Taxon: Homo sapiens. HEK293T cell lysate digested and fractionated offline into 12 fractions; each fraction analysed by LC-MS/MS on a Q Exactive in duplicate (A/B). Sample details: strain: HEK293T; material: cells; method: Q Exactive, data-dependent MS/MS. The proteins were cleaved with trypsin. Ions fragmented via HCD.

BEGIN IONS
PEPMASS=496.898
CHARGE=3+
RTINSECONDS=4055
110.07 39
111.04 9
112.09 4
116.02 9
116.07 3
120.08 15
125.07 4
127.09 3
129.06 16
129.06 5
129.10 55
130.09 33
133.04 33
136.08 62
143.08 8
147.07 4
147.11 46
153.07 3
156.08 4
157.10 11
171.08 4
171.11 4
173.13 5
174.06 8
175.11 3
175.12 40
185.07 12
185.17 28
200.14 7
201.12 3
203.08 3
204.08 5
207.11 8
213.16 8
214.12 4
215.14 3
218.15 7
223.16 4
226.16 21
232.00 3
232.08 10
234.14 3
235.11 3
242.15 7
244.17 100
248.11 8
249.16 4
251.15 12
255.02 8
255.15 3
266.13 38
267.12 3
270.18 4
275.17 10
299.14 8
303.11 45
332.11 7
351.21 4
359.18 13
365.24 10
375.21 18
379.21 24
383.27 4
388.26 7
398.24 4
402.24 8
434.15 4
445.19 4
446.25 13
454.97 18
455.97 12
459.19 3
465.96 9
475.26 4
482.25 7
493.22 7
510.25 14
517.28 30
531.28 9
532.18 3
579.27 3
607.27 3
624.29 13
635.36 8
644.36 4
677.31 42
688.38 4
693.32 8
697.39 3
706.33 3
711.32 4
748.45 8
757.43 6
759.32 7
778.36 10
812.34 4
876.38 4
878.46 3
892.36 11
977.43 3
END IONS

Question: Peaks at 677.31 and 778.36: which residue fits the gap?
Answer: gap=101.05; residue=threonine (T); residue mass=101.05

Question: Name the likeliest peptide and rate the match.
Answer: GAHIMNSTC[Carbamidomethyl]AAMPK, secure, 99%

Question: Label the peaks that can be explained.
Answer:
110.07 → imm. H
129.06 → b2
129.10 → y1-18
130.09 → y1-17
133.04 → imm. C(cam)
147.11 → y1
226.16 → y2-18
244.17 → y2
248.11 → b3-18
266.13 → b3
303.11 → internal-C[Carbamidomethyl]AA
351.21 → a4
375.21 → y3
379.21 → b4
434.15 → internal-C[Carbamidomethyl]AAM
446.25 → y4
482.25 → a5
510.25 → b5
517.28 → y5
624.29 → b6
677.31 → y6
693.32 → b7-18
711.32 → b7
778.36 → y7

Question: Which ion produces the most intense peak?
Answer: The signal at m/z 244.17 corresponds to y2, namely the last 2 residues (PK), charge 1+.